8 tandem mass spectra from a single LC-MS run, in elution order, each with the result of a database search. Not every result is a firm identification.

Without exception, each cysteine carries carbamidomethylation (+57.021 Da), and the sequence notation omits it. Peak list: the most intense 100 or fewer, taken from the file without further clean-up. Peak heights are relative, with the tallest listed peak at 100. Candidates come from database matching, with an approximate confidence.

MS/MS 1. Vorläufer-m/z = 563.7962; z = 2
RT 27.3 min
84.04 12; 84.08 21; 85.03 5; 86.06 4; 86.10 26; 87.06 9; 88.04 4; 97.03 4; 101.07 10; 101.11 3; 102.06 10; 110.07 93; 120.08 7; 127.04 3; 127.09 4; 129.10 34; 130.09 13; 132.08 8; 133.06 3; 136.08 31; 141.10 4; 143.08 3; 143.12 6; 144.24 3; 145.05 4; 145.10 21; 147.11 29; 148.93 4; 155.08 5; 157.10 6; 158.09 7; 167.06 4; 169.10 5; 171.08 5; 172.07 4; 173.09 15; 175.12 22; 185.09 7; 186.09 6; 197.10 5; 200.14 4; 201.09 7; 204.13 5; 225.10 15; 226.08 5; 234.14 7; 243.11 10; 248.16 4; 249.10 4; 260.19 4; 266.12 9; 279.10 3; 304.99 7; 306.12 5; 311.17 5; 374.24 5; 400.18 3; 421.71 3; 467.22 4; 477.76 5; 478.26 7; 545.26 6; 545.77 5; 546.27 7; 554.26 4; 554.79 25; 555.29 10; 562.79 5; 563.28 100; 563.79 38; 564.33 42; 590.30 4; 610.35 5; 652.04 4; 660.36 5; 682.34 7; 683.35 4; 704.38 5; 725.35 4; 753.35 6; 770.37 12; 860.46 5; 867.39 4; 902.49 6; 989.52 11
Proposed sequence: HSE(+14.02)VSQANLK (prob. 0.90)
Molecular formula: C47H79N15O17
Precursor error: +0.0 ppm
Ions assigned:
110.07: imm(H)
563.79: precursor^2
129.10: y1-H2O
147.11: y1
86.10: imm(L/I)
554.79: precursor-H2O^2
84.08: imm(K-NH3)
225.10: b2
130.09: y1-NH3
84.04: imm(Q-NH3)
989.52: y9
101.07: imm(Q)
555.29: precursor-H2O^2 isotope
87.06: imm(N)
902.49: y8
753.35: b7
374.24: y3
197.10: a2
660.36: y6
467.22: b4
260.19: y2
867.39: b8
554.26: b5
101.11: imm(K)

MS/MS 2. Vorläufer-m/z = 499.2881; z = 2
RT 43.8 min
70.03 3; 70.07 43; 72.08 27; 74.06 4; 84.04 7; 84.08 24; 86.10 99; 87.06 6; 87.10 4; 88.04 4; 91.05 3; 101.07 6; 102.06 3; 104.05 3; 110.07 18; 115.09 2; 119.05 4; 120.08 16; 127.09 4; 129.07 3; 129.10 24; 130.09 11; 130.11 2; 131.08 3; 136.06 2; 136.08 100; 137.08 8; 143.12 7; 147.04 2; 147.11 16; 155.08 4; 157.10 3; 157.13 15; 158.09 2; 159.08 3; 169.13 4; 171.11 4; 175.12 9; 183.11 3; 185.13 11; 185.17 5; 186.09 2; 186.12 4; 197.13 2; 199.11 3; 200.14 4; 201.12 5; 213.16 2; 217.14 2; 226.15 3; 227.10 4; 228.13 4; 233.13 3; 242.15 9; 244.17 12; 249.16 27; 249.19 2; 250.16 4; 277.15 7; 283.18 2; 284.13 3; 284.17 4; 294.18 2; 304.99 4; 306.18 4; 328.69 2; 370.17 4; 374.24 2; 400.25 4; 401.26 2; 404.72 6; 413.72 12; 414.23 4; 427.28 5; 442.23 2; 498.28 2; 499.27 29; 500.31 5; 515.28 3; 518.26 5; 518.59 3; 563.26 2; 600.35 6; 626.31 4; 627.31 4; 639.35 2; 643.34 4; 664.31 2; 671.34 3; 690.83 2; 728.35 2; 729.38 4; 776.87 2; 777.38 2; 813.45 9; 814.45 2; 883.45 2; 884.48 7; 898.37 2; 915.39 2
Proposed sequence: IAGIQN(+0.98)GVPK (prob. 0.99)
Molecular formula: C44H76N12O14
Precursor error: +1.3 ppm
Ions assigned:
86.10: imm(L/I)
70.07: imm(P)
72.08: imm(V)
84.08: imm(K-NH3)
129.10: y1-H2O
147.11: y1
157.13: a2
244.17: y2
185.13: b2
130.09: y1-NH3
242.15: b3
813.45: y8
84.04: imm(Q-NH3)
884.48: y9
101.07: imm(Q)
643.34: y6
87.10: imm(L/I) isotope
400.25: y4
626.31: y6-NH3
515.28: y5
226.15: y2-H2O
814.45: y8 isotope
401.26: y4 isotope
130.11: y1-H2O isotope

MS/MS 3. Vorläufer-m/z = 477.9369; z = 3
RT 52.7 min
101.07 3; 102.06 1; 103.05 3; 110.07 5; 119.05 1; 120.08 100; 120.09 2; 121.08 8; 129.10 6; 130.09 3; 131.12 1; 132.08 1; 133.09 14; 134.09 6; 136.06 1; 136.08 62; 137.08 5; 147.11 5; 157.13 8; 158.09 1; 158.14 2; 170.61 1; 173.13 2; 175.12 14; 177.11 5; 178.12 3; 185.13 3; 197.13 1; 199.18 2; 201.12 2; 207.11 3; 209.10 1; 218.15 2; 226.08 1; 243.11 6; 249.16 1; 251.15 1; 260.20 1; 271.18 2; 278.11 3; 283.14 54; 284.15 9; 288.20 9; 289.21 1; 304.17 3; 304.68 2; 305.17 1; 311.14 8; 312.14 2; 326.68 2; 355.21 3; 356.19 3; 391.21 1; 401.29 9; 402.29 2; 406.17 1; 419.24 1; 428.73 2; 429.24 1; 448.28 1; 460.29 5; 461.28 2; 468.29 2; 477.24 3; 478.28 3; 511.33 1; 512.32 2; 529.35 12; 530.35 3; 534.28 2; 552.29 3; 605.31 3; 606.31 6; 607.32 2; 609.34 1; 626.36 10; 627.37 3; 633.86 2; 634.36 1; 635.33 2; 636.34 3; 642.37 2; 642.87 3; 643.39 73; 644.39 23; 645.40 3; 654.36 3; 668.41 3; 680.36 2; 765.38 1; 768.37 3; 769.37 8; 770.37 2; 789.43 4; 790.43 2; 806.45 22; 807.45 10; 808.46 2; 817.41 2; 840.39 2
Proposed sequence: FSRPFQSLIHAK picked at isotope +1 (prob. 0.95)
Molecular formula: C67H103N19O16
Ions assigned:
120.08: imm(F)
121.08: imm(F) isotope
129.10: y1-H2O
147.11: y1
110.07: imm(H)
355.21: y3
642.87: y11^2 isotope
636.34: b5 isotope
101.07: imm(Q)
207.11: a2
130.09: y1-NH3
668.41: y6
642.37: y11^2
218.15: y2
468.29: y4
633.86: y11-NH3^2
635.33: b5
201.12: y2-NH3
634.36: y11-NH3^2 isotope
391.21: b3

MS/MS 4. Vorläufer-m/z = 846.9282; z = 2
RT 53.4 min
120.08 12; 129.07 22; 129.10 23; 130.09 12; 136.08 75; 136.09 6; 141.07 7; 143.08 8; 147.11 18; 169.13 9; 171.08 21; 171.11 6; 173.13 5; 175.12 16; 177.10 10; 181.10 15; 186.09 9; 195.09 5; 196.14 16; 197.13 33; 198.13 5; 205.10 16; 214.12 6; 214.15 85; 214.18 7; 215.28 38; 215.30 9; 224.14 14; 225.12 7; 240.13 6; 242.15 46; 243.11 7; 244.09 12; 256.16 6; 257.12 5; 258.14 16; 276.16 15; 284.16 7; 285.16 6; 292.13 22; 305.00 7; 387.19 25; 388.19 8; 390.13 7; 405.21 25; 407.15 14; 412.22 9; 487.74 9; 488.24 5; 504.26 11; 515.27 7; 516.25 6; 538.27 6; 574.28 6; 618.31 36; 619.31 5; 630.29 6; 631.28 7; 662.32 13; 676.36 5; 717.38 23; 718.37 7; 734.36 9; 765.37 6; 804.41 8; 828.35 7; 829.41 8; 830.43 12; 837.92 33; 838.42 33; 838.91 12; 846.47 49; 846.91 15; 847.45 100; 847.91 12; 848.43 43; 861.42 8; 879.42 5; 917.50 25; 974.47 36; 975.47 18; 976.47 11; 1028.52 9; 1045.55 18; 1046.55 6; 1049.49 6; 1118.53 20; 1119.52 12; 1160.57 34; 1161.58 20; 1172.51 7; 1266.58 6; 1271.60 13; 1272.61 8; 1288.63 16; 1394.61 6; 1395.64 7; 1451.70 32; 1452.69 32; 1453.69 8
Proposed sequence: no reliable match

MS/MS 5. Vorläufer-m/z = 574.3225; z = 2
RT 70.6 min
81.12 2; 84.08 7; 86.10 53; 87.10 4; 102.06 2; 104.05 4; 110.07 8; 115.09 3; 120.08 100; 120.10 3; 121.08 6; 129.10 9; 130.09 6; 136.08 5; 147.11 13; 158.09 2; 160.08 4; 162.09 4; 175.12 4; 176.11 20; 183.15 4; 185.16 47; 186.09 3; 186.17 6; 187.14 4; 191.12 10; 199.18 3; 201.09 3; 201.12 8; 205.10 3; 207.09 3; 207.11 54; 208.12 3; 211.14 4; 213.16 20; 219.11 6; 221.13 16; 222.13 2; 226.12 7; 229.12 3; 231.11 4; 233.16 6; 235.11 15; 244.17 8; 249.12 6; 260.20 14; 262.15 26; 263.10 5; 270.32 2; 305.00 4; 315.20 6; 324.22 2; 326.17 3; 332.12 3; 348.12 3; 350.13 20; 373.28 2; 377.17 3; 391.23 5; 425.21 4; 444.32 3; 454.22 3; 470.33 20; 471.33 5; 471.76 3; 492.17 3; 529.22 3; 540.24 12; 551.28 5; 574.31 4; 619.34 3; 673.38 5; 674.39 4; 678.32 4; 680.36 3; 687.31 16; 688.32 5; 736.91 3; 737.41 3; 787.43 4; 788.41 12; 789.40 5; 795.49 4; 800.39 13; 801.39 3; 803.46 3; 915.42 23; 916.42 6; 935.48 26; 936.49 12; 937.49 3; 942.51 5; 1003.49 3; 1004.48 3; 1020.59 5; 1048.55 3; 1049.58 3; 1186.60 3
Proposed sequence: unassigned

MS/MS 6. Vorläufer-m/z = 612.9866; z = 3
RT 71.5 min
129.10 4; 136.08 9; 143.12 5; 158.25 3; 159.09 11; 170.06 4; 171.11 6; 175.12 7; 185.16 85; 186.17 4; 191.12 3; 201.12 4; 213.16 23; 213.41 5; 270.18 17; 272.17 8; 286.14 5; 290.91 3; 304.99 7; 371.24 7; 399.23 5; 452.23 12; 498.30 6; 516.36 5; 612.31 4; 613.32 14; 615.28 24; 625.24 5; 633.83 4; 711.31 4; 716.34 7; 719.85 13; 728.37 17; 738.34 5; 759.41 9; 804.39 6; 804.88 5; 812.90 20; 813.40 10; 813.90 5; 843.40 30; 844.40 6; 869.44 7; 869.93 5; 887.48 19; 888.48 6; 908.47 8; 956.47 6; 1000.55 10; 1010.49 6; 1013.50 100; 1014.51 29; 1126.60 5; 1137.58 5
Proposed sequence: VLWGN(+0.98)EHIQGSPFPVR (prob. 0.95)
Molecular formula: C85H125N23O23
Precursor error: +3.3 ppm
Ions assigned:
185.16: a2
213.16: b2
812.90: y14^2
887.48: y8
719.85: y13^2
159.09: imm(W)
1000.55: y9
813.40: y14^2 isotope
759.41: y7
869.44: y15^2
371.24: y3
175.12: y1
888.48: y8 isotope
804.39: y14-NH3^2
804.88: y14-NH3^2 isotope
813.90: y14^2 2nd isotope
186.17: a2 isotope
633.83: y11^2

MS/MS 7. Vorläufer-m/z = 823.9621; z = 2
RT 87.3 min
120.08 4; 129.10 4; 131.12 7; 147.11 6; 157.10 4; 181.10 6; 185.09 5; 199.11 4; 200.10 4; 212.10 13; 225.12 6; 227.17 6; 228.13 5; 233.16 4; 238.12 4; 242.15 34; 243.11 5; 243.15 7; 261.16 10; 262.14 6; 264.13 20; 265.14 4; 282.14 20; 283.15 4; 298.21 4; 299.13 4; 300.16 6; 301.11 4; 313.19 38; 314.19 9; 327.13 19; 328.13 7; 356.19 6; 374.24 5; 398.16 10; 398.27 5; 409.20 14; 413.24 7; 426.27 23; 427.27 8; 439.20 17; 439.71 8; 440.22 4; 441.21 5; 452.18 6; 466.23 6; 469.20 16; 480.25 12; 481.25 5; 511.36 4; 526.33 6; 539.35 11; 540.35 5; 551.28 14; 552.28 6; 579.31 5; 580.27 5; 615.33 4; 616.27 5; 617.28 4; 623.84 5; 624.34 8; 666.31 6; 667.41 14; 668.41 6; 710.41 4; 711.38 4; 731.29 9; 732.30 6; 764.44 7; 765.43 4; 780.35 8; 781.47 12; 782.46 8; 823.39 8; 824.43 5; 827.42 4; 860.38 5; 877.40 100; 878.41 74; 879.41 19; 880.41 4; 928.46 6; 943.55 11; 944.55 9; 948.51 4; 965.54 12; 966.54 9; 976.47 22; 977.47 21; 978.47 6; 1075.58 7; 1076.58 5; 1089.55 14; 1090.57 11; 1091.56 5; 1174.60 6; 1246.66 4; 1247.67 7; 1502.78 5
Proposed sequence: IFLVFVTGPAAASPEK (prob. 0.45); or something unlisted (prob. 0.55)
Ions assigned:
261.16: b2
147.11: y1
928.46: y10
1174.60: y12
374.24: b3
129.10: y1-H2O
827.42: y9
233.16: a2
120.08: imm(F)

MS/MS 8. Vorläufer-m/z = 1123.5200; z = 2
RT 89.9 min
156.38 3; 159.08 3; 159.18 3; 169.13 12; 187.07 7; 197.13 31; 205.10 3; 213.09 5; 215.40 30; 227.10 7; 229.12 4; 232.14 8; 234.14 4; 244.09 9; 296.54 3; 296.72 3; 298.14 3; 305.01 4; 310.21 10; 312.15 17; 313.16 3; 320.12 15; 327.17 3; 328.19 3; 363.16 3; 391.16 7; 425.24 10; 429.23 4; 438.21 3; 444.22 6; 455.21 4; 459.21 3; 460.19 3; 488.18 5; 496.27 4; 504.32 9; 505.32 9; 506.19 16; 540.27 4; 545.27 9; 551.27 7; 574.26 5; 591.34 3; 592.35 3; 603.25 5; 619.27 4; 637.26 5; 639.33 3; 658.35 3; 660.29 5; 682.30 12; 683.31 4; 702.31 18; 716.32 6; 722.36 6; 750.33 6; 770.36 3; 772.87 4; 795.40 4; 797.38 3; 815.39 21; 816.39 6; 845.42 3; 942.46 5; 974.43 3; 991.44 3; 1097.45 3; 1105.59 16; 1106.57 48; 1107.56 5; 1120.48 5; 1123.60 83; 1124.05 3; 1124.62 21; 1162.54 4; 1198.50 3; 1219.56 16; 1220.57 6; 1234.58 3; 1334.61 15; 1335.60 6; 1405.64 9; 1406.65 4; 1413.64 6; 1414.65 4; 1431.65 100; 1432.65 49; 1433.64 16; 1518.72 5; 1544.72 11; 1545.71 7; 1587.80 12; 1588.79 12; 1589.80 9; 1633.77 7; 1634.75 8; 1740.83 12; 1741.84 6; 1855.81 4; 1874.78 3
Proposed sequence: no peptide assigned

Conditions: The proteins had been digested by trypsin. Fragmentation by HCD; spectra measured on Q Exactive HF-X.